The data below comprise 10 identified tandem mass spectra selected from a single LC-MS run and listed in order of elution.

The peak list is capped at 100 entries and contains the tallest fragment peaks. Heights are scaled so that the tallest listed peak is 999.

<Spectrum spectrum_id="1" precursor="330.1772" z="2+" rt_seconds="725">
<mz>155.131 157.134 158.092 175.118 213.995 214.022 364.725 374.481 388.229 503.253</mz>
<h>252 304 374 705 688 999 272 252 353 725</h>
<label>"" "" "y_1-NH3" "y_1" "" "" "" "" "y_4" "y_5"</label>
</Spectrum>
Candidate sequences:
1. GVDAAAR (confidence 98%)
Calculated monoisotopic mass: 658.3398 Da
Share of listed intensity explained: 44%
Residues whose order the peaks leave open: G1-V2

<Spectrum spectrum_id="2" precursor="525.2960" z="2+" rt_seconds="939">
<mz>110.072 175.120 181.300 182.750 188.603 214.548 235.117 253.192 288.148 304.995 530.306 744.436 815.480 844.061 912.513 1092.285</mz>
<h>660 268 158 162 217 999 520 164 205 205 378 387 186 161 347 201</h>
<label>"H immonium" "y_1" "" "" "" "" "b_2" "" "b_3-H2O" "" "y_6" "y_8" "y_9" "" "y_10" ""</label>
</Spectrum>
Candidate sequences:
1. HPATIGGGIAR (confidence 99%)
Calculated monoisotopic mass: 1048.5778 Da
Share of listed intensity explained: 57%
Residues whose order the peaks leave open: T4-I5, G6-A10

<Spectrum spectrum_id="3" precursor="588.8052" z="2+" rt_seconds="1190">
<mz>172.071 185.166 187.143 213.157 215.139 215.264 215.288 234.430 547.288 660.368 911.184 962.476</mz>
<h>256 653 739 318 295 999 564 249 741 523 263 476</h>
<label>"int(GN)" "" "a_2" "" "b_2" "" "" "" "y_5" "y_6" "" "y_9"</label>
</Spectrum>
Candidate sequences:
1. LTGNMISNQAK (confidence 90%)
Calculated monoisotopic mass: 1175.5969 Da
Share of listed intensity explained: 50%
Residues whose order the peaks leave open: L1-T2, G3-M5, S7-K11

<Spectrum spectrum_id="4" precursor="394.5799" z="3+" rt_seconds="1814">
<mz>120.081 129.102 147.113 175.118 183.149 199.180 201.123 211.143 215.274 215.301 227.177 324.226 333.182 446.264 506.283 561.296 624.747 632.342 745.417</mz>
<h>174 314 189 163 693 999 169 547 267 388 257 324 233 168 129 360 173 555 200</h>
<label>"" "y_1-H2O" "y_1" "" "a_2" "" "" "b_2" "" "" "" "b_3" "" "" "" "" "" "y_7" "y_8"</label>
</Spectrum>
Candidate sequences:
1. IPILIGGGGEKK (confidence 90%)
Calculated monoisotopic mass: 1180.7180 Da
Share of listed intensity explained: 45%
Residues whose order the peaks leave open: I1-P2, G6-K11

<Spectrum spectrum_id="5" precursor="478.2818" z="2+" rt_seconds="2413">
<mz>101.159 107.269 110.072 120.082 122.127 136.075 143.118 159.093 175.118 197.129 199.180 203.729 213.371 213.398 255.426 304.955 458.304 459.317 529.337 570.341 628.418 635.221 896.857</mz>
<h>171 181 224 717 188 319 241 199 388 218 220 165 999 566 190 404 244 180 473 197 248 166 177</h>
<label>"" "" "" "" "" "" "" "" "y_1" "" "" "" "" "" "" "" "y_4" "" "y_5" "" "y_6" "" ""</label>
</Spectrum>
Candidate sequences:
1. [Acetyl]-TSPVAVIAR (confidence 95%)
2. PTEVAAVIR (confidence 5%)
More than one peptide fits the precursor and some of the fragments.
Calculated monoisotopic mass: 954.5498 Da
Share of listed intensity explained: 19%
Residues whose order the peaks leave open: T1-P3, V6-A8

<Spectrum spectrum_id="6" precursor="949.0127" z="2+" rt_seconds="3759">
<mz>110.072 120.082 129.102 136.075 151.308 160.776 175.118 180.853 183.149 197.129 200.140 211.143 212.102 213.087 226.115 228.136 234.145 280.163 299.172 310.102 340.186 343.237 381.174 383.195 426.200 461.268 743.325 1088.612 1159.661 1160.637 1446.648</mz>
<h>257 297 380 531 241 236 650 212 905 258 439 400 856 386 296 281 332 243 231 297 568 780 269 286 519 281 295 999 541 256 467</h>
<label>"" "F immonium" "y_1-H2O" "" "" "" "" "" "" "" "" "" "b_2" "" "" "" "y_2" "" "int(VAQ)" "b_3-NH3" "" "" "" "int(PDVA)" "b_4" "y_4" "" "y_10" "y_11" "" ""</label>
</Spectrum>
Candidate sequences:
1. NPDVAQLAPGFNLVNISK (confidence 90%)
Calculated monoisotopic mass: 1896.0105 Da
Share of listed intensity explained: 39%
Residues whose order the peaks leave open: N1-P2, D3-V4, A5-L7, P9-V14, N15-I16, S17-K18

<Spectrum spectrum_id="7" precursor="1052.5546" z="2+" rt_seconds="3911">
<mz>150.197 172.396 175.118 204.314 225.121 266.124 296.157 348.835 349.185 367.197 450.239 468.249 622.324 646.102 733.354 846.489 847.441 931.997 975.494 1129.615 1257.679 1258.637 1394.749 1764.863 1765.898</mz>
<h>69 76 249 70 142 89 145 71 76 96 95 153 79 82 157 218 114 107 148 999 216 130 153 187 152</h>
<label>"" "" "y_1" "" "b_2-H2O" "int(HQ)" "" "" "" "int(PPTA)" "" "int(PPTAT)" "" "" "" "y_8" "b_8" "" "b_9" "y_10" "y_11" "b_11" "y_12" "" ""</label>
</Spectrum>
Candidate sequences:
1. [Acetyl]-TVPPTATHQPWPGVIAAYR (confidence 90%)
Calculated monoisotopic mass: 2103.0902 Da
Share of listed intensity explained: 66%
Residues whose order the peaks leave open: T1-T7, P10-W11, P12-Y18

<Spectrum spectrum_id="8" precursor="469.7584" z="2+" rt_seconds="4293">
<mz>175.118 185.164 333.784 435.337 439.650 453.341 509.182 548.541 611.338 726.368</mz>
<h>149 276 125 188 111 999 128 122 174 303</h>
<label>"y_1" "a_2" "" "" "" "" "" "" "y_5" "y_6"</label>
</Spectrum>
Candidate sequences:
1. VLDFAAFR (confidence 90%)
Calculated monoisotopic mass: 937.5022 Da
Share of listed intensity explained: 35%
Residues whose order the peaks leave open: V1-L2, F4-F7

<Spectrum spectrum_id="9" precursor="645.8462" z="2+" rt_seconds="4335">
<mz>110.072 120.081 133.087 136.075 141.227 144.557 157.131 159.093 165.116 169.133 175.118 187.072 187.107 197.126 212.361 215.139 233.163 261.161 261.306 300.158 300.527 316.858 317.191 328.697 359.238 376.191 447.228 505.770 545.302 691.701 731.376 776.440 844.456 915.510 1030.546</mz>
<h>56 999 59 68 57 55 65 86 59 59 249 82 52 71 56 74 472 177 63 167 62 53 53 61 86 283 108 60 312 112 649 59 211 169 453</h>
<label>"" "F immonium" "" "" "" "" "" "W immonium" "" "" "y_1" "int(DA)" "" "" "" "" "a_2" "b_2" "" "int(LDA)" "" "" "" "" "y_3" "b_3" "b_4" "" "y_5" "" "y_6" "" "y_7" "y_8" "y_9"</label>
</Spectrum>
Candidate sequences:
1. FLDALWGEIAR (confidence 99%)
Calculated monoisotopic mass: 1289.6768 Da
Share of listed intensity explained: 78%
Residues whose order the peaks leave open: F1-L2, G7-E8, I9-A10

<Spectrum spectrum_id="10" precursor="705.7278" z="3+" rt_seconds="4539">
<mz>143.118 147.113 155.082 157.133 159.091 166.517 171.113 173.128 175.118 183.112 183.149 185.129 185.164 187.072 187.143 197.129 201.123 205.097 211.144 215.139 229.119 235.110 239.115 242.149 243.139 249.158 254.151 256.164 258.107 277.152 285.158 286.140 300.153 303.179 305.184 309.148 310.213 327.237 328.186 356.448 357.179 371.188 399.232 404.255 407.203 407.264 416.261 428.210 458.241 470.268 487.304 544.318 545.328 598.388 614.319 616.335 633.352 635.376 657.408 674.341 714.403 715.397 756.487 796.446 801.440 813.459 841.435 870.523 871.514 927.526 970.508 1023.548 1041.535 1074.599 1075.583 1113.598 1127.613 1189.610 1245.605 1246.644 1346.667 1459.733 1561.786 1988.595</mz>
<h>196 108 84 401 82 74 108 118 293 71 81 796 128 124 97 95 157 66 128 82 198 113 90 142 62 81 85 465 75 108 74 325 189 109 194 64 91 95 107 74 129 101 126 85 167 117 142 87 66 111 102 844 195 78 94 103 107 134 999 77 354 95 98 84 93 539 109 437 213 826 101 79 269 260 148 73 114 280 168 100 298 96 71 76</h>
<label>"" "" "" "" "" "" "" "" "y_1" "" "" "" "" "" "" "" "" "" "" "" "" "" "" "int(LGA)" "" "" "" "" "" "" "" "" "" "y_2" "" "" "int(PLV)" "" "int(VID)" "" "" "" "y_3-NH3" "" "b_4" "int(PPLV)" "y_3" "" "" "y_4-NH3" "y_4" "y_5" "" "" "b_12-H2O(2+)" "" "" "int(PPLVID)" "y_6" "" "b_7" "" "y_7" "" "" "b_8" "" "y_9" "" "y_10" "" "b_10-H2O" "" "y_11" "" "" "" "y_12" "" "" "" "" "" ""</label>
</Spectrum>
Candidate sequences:
1. APHTPPLVIDFGGGVLGALQR (confidence 99%)
Calculated monoisotopic mass: 2114.1637 Da
Share of listed intensity explained: 43%
Residues whose order the peaks leave open: A1-T4, P5-L7

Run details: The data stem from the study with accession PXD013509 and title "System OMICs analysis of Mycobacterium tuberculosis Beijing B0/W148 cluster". organism=Mycobacterium tuberculosis. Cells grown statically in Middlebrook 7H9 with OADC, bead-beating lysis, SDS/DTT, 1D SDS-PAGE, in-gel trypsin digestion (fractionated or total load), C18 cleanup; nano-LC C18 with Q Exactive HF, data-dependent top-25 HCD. Conditions of this sample: material: cells; medium: Middlebrook 7H9 with OADC; extract: whole-cell lysate, in-gel trypsin digest. Peptides were produced with trypsin as the protease.